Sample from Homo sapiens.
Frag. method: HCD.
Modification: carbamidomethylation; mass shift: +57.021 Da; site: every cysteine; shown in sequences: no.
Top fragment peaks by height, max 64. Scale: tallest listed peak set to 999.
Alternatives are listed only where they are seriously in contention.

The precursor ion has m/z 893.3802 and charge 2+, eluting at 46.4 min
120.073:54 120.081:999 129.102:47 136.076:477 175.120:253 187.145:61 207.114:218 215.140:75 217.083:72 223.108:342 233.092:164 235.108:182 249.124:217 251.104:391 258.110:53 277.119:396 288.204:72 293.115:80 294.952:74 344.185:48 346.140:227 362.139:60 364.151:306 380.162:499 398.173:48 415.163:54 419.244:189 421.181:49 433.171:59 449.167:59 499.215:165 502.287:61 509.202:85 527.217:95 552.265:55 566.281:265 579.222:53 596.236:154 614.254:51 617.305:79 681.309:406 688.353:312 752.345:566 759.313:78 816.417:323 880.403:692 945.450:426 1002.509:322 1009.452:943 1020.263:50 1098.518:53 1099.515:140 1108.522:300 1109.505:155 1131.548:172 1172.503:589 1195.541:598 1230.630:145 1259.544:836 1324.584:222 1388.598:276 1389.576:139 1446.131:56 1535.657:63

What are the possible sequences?
YSFESYEQADM[Oxidation]MLR
Estimated confidence: very likely, 85%
Not ruled out: YSFESYEQADMM[Oxidation]LR (long shot, 10%)

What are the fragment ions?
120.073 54 ?
120.081 999 F immonium
129.102 47 ?
136.076 477 Y immonium
175.120 253 y1
187.145 61 ?
207.114 218 int(SF-CO)
215.140 75 ?
217.083 72 int(ES)
223.108 342 a2
233.092 164 b2-H2O
235.108 182 int(SF)
249.124 217 int(FE-CO)
251.104 391 b2
258.110 53 int(EQ)
277.119 396 int(FE)
288.204 72 y2
293.115 80 int(YE)
294.952 74 ?
344.185 48 ?
346.140 227 int(SFE-H2O)
362.139 60 ?
364.151 306 int(SFE)
380.162 499 b3-H2O
398.173 48 b3
415.163 54 ?
419.244 189 y3
421.181 49 ?
433.171 59 ?
449.167 59 ?
499.215 165 ?
502.287 61 ?
509.202 85 b4-H2O
527.217 95 b4
552.265 55 ?
566.281 265 y4
579.222 53 ?
596.236 154 b5-H2O
614.254 51 b5
617.305 79 ?
681.309 406 y5
688.353 312 y6-CH4SO
752.345 566 y6
759.313 78 ?
816.417 323 ?
880.403 692 y7
945.450 426 y8-CH4SO
1002.509 322 ?
1009.452 943 y8
1020.263 50 ?
1098.518 53 ?
1099.515 140 ?
1108.522 300 ?
1109.505 155 ?
1131.548 172 ?
1172.503 589 y9
1195.541 598 y10-CH4SO
1230.630 145 ?
1259.544 836 y10
1324.584 222 y11-CH4SO
1388.598 276 y11
1389.576 139 ?
1446.131 56 ?
1535.657 63 y12

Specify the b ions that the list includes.
b2, b3, b4 and b5.

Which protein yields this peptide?
mRNA cap guanine-N(7) methyltransferase (RNMT, O43148), residues 289 to 302.